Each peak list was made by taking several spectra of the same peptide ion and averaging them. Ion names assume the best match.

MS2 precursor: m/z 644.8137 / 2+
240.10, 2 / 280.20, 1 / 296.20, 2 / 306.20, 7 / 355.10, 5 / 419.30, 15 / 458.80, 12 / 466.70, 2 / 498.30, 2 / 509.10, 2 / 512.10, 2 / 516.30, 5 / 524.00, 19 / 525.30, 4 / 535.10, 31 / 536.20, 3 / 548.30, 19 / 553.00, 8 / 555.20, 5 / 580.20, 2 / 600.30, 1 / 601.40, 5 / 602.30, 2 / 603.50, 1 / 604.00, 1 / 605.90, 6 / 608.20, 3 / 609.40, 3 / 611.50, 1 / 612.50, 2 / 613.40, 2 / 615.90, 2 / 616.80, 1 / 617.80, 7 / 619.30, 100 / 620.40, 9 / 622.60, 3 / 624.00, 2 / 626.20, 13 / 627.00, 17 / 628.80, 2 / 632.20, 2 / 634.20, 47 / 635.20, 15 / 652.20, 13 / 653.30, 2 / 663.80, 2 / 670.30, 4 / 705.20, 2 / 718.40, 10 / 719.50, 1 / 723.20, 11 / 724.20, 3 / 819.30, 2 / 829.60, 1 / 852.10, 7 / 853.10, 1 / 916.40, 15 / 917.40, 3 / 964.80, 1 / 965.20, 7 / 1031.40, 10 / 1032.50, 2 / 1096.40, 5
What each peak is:
- 240.10: b(2)-H2O
- 306.20: y(2)
- 355.10: b(3)-H2O
- 419.30: y(3)
- 458.80: y(8)²⁺
- 516.30: y(9)²⁺
- 548.30: y(4)
- 580.20: y(10)²⁺
- 601.40: y(5)-H2O
- 619.30: y(5)
- 620.40: y(5) isotope
- 652.20: b(6)-H2O
- 670.30: b(6)
- 718.40: y(6)
- 719.50: y(6) isotope
- 723.20: b(7)-H2O
- 724.20: b(7)-H2O isotope
- 916.40: y(8)
- 917.40: y(8) isotope
- 1031.40: y(9)
- 1032.50: y(9) isotope
Match: EQDPTVAEIMR, firm
Modified residues: none
Monoisotopic mass: 1287.6129 Da
Share of listed intensity explained: 51%
Protein: Probable serine hydroxymethyltransferase, cytosolic (SPAC24C9.12c, O13972)
Position in protein: 14-24
Species: Schizosaccharomyces pombe
Order not fixed by the main ion series: P4-T5, M10-R11

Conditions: The sample originates from Schizosaccharomyces pombe. Which fragmentation method? CID. Expect fragment mass errors of up to 0.5 m/z.